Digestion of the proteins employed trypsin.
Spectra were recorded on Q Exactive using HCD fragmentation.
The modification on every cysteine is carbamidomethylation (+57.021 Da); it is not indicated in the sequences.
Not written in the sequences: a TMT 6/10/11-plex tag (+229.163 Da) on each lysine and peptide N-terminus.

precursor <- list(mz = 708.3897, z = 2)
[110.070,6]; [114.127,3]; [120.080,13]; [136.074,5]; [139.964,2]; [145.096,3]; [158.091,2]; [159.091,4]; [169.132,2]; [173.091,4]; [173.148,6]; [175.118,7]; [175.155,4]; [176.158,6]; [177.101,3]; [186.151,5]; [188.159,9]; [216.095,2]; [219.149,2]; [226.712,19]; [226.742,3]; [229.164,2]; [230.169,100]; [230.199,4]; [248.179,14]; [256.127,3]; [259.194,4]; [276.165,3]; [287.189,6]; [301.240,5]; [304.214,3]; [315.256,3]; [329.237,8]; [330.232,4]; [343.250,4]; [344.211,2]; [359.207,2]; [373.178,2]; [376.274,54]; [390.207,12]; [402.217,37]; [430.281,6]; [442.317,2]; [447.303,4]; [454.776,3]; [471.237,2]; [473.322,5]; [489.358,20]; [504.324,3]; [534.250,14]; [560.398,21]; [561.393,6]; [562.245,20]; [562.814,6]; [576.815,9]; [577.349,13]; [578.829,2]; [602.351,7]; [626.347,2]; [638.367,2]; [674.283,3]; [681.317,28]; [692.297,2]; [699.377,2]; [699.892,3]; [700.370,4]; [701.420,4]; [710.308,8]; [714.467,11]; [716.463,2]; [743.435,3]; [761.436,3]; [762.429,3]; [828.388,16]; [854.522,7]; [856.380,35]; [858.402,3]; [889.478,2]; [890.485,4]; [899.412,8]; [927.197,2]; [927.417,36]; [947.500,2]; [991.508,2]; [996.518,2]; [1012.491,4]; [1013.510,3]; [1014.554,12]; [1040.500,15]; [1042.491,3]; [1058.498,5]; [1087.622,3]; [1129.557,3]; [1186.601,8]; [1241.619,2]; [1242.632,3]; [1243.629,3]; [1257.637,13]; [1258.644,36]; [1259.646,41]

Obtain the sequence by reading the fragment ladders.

The precursor has m/z 708.3897 and charge 2+, which gives a neutral mass of 1414.765 Da.

y series | from C-terminus | start H2O + H+ (19.018):
y1 376.274: +357.256 = K(+229.16)
y2 489.358: +113.084 = L/I
y3 560.398: +71.040 = A
y5 854.522: +294.124 = a mass that would fit F + F
y6 1014.554: +160.032 = C(+57.02)
Gap between the last y ion and the whole peptide (MH+): 401.22 = a gap that fits D + G, after taking off the terminal +229.16 (order open)

b ladder, read from the N-terminal end, beginning with a proton (1.007):
b1 287.189: +286.182 = G with the terminal +229.16
b2 402.217: +115.028 = D
b3 562.245: +160.028 = C(+57.02)
b5 856.380: +294.135 = a mass that would fit F + F
b6 927.417: +71.037 = A
b7 1040.500: +113.083 = L/I
The whole peptide (MH+ - H2O) lies 357.26 above the last b ion, matching K(+229.16)

So far the sequence reads GDC{294.135}ALK, with masses in place of the unread parts. Leu and Ile weigh the same, so both are written L.

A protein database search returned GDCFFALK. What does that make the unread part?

FF weighs 294.137, for the gap of 294.135.
Whole peptide: calculated 1414.768 Da, measured 1414.765.

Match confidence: firm
Peak assignments:
120.080  imm F
230.169  cleaved tag
259.194  a1
287.189  b1
376.274  y1
402.217  b2
489.358  y2
534.250  a3
560.398  y3
561.393  y3 iso1
562.245  b3
699.377  prec-18^2
828.388  a5
854.522  y5
856.380  b5
899.412  a6
927.417  b6
1014.554  y6
1040.500  b7